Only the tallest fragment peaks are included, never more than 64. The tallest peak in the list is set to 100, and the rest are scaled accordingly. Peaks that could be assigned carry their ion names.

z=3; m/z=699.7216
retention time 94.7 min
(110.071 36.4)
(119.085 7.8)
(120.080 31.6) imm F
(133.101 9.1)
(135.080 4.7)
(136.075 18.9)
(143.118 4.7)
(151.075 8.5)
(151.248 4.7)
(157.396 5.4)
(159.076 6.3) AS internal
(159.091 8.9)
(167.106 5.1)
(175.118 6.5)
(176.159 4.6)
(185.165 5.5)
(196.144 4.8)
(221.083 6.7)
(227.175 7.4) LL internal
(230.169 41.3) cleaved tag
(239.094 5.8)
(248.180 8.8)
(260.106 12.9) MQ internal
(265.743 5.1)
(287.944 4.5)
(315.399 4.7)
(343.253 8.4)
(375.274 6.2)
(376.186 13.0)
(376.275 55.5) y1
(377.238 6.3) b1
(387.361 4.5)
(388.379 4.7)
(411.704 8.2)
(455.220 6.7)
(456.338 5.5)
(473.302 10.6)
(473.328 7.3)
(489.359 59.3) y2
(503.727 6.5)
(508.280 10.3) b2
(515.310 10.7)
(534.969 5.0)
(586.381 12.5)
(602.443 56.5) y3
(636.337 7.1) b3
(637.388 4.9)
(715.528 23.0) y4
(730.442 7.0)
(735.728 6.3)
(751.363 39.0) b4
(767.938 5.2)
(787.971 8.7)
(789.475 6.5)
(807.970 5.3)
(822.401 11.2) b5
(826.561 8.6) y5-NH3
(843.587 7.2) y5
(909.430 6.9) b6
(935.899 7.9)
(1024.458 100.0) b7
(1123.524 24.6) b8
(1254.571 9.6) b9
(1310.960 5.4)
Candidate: (tmt)-FMQDASDVMQLLLK(tmt)
ID confidence: 0.99
Modifications: a TMT 6/10/11-plex tag on the N-terminus and a TMT 6/10/11-plex tag on K14
Elemental formula: C88[13C]8H159N19[15N]2O26S2
Precursor mass error: +0.7 ppm
Matched intensity: 61%
Bond coverage: 13 of 13
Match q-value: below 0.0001

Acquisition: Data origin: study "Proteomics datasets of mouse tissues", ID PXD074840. Organism(s): Mus musculus. The sample: strain: C57BL/6N; sex: male and female mixed in TMT set. Peptides were produced with trypsin as the protease. Instrument used: Orbitrap Exploris 240. Fragmentation used: HCD.